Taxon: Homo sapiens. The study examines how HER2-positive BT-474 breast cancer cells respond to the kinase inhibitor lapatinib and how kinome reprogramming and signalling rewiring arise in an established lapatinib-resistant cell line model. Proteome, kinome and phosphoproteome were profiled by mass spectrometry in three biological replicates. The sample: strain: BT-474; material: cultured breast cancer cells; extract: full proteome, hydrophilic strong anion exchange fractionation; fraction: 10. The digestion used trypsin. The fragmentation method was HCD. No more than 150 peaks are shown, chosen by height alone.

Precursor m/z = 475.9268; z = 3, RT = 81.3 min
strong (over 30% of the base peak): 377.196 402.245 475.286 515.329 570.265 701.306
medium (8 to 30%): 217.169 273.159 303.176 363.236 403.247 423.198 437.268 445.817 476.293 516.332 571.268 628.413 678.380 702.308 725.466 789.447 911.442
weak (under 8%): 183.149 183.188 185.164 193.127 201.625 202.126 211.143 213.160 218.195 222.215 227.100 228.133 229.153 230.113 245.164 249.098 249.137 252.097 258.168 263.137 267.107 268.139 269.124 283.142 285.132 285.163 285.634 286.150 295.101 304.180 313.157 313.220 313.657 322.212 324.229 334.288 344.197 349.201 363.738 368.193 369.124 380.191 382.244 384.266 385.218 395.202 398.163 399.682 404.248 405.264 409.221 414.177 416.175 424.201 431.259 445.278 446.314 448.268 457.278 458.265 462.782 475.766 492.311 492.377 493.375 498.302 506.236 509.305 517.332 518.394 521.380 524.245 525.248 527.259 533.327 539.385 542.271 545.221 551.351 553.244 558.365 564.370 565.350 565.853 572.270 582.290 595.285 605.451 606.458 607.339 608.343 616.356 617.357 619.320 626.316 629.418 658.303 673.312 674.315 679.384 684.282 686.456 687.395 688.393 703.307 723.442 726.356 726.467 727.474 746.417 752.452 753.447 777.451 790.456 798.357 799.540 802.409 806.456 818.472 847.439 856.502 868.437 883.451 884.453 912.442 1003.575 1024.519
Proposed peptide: (+43.01)-IEHFMPLLVQR
ID confidence: 0.99
Alternatives: none found
Molecular formula: C65H104N18O16S | Calculated monoisotopic mass: 1424.7598 Da | Precursor mass error: -0.9 ppm | Matched intensity: 61% | Backbone bonds with an ion: 7 of 10 | Source protein: AP-1 complex subunit mu-2 (AP1M2, Q9Y6Q5) | Location: 30-40 | Protein's organism: Homo sapiens | Residues the ladder does not order: I1-H3, Q10-R11
Ions assigned:
mz,ion
183.149,int. PL-CO
185.164,int. LV-CO
201.625,y3++
202.126,y3++ isotope
211.143,int. PL
213.160,int. LV
228.133,int. VQ
249.098,int. EH-H2O
258.168,y4++
267.107,int. EH
285.132,int. HF
286.150,y2-NH3
303.176,y2
304.180,y2 isotope
324.229,int. PLL
363.236,y6++
363.738,y6++ isotope
385.218,y3-NH3
395.202,a3
399.682,b6++
402.245,y3
403.247,y3 isotope
404.248,y3 2nd isotope
414.177,int. EHF
416.175,int. HFM
423.198,b3
424.201,b3 isotope
498.302,y4-NH3
515.329,y4
516.332,y4 isotope
517.332,y4 2nd isotope
542.271,a4
551.351,int. PLLVQ
570.265,b4
571.268,b4 isotope
572.270,b4 2nd isotope
628.413,y5
629.418,y5 isotope
673.312,a5
674.315,a5 isotope
701.306,b5
702.308,b5 isotope
703.307,b5 2nd isotope
725.466,y6
726.467,y6 isotope
727.474,y6 2nd isotope
798.357,b6
856.502,y7
883.451,a7
884.453,a7 isotope
911.442,b7
912.442,b7 isotope
1003.575,y8
1024.519,b8